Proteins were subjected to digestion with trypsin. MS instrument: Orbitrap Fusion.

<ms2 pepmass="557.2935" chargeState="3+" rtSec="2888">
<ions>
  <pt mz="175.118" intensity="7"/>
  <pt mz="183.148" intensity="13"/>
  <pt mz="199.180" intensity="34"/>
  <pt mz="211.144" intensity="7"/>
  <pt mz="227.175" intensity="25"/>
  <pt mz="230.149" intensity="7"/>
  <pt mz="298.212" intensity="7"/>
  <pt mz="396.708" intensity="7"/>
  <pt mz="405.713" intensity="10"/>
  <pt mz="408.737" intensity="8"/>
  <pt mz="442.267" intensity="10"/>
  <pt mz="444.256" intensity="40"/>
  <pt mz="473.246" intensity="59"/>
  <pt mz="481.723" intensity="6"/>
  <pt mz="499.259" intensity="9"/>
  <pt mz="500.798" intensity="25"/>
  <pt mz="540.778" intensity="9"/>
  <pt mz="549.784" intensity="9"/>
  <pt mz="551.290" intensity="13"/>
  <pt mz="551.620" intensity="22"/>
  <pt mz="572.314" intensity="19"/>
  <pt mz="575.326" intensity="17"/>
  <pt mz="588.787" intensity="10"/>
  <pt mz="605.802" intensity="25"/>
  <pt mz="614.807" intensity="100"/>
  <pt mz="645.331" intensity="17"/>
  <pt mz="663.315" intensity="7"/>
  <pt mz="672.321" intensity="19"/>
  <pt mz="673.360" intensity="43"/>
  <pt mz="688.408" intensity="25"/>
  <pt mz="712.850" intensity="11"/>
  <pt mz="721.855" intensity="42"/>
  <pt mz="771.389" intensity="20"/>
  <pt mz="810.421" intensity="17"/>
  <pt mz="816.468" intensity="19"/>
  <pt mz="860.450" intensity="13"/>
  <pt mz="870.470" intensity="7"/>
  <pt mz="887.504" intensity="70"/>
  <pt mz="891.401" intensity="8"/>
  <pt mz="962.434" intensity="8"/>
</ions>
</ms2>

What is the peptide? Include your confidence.
KVVDPASYHTVPSNR
Match confidence: high

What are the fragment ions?
- 175.118: y(1)
- 211.144: b(2)-NH3
- 396.708: y(7)-H2O++
- 405.713: y(7)++
- 442.267: b(4)
- 473.246: y(4)
- 499.259: b(9)++
- 540.778: b(10)-H2O++
- 549.784: b(10)++
- 551.290: precursor-H2O+++
- 551.620: precursor-NH3+++
- 572.314: y(5)
- 605.802: y(11)-H2O++
- 614.807: y(11)++
- 663.315: y(12)-H2O++
- 672.321: y(12)++
- 673.360: y(6)
- 712.850: y(13)-H2O++
- 721.855: y(13)++
- 771.389: y(14)++
- 810.421: y(7)
- 860.450: b(8)

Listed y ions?
y1, y4, y5, y6, y7, y11, y12, y13 and y14.